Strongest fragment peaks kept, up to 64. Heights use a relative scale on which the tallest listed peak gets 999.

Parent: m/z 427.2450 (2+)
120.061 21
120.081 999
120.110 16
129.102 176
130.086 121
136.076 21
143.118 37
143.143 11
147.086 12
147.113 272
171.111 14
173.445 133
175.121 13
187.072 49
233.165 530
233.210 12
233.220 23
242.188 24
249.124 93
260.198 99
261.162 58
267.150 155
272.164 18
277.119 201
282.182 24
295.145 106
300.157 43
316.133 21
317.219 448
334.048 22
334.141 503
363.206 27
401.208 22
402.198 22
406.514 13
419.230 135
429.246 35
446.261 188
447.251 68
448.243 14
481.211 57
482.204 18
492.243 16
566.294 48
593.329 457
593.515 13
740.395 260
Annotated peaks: 120.081 = imm. F, 129.102 = y1-H2O, 130.086 = y1-NH3, 147.113 = y1, 187.072 = EG internal, 233.165 = a2, 242.188 = y2-H2O, 249.124 = FE-CO internal, 260.198 = y2, 261.162 = b2, 267.150 = FF-CO internal, 277.119 = FE internal, 295.145 = FF internal, 300.157 = EGL internal, 317.219 = y3, 334.141 = FEG internal, 446.261 = y4, 481.211 = FFEG internal, 593.329 = y5, 740.395 = y6
Likeliest peptide: LFFEGLK
Match confidence: 0.99
Other candidates: none
PTMs: none
Chemical formula: C43H64N8O10
Theoretical neutral mass: 852.4745 Da
Mass error: +1.1 ppm
Explained intensity: 85%
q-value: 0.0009
Source protein: Aminotransferase (aspC, D5RCE4)
Protein positions: 47-53
Protein's organism: Fusobacterium nucleatum

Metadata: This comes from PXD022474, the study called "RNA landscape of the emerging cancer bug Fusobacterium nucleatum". Origin (species): Fusobacterium nucleatum subsp. nucleatum ATCC 23726. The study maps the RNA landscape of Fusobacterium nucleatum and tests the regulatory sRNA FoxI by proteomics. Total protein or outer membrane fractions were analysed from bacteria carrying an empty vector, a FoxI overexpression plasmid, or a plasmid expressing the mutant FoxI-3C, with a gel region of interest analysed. The sample: strain: ATCC 23726. Proteolytic enzyme: trypsin. The measurements used Orbitrap Fusion as the mass spectrometer and HCD for fragmentation.